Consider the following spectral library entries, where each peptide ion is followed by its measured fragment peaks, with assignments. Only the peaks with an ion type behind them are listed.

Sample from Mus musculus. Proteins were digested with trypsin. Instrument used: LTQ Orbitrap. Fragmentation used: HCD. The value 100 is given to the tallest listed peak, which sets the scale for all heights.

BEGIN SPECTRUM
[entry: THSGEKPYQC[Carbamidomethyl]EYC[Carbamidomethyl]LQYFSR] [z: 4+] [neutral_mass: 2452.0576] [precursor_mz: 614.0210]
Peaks
110.0715 8 [Imm-H]
120.0810 15 [Imm-F]
133.0432 31 [Imm-C(cam)]
136.0759 62 [Imm-Y]
158.0927 5 [y1-NH3]
175.1191 20 [y1]
211.1192 3 [a2]
233.1284 9 [int. PY-CO]
239.1138 47 [b2]
242.1497 5 [int. LQ]
245.1236 9 [y2-NH3]
261.1232 3 [int. PY]
262.1510 16 [y2]
272.0701 3 [int. C[Carbamidomethyl]E-H2O]
274.1198 3 [int. C[Carbamidomethyl]L]
283.1438 13 [int. YF-CO]
290.0805 8 [int. C[Carbamidomethyl]E]
292.1290 4 [int. YQ]
311.1414 3 [int. YF]
326.1459 8 [b3]
341.6687 8 [y5-H2O²⁺]
389.1821 10 [int. PYQ]
392.1920 7 [y3-NH3]
409.2193 39 [y3]
453.1429 5 [int. C[Carbamidomethyl]EY]
506.2303 3 [b9-NH3²⁺]
512.2097 12 [b5]
514.7444 4 [b9²⁺]
555.2545 4 [y4-NH3]
572.2827 100 [y4]
585.7519 3 [b10-H2O²⁺]
586.2494 4 [b10-NH3²⁺]
594.7583 15 [b10²⁺]
640.3059 8 [b6]
650.2737 7 [b11-H2O²⁺]
650.7733 9 [b11-H2O²⁺ isotope]
659.2798 36 [b11²⁺]
678.2535 5 [int. PYQC[Carbamidomethyl]E]
682.3289 5 [y5-H2O]
683.3145 33 [y5-NH3]
700.3410 60 [y5]
731.8065 6 [b12-H2O²⁺]
740.8115 18 [b12²⁺]
796.4014 4 [y6-NH3]
813.4245 23 [y6]
820.8273 8 [b13²⁺]
900.4184 4 [b8]
956.4312 4 [y7-NH3]
973.4538 6 [y7]
1028.4763 8 [b9]
1317.5520 4 [b11]
END SPECTRUM
P(correct): 0.99